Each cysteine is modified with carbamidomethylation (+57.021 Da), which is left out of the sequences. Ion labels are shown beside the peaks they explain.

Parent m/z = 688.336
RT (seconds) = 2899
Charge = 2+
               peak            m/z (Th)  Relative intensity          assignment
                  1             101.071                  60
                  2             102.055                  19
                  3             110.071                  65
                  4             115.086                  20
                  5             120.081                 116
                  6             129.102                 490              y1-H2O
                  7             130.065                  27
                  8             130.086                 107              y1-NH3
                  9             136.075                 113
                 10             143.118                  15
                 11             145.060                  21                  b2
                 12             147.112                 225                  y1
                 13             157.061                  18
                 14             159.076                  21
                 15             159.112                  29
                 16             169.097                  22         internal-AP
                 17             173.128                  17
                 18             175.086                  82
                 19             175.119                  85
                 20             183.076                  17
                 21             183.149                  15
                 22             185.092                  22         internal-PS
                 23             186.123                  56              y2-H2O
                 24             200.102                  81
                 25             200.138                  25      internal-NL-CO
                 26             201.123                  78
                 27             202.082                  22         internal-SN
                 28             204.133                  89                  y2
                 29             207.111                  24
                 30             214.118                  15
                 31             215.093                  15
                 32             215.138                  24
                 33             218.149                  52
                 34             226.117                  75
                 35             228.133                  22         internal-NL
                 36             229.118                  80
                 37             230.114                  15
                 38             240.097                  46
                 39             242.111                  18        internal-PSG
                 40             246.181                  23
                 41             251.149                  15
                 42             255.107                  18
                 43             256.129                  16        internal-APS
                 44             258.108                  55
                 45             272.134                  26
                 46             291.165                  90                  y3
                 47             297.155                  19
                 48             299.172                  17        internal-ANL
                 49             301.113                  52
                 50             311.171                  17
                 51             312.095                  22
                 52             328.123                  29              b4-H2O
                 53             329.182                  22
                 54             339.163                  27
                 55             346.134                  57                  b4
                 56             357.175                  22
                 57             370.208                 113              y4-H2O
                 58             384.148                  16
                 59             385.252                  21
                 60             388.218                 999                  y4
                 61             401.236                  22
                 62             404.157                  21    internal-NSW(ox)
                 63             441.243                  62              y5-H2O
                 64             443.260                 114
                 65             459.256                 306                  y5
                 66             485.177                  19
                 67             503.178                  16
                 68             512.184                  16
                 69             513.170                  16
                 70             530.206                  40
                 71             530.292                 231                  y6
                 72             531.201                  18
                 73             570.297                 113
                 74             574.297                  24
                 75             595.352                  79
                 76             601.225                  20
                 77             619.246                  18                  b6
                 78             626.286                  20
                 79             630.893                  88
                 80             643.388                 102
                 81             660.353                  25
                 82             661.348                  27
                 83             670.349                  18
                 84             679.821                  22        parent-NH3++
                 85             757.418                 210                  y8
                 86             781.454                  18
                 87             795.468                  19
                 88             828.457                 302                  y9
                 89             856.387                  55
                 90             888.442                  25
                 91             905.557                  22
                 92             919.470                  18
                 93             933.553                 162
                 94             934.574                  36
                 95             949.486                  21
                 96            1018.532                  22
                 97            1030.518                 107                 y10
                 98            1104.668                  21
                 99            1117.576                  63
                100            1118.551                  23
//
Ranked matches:
* GSNSW(ox)ANLAAPSGK [0.90]
Calculated mass: 1374.6528 Da
Share of listed intensity explained: 57%
Bonds covered: 10 of 13
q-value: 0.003
Source protein: Cytoplasmic aconitate hydratase (A0A7M7TAC9)
Position in protein: 622-635
Species: Nasonia vitripennis
Order not shown by the fragments: G1-S2, N3-S4, N7-L8

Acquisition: The biological source of the sample is Nasonia vitripennis. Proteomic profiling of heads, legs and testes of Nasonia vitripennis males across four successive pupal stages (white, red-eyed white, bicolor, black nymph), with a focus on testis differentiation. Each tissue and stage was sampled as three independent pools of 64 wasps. Digestion of the proteins employed trypsin. MS instrument: Q Exactive HF.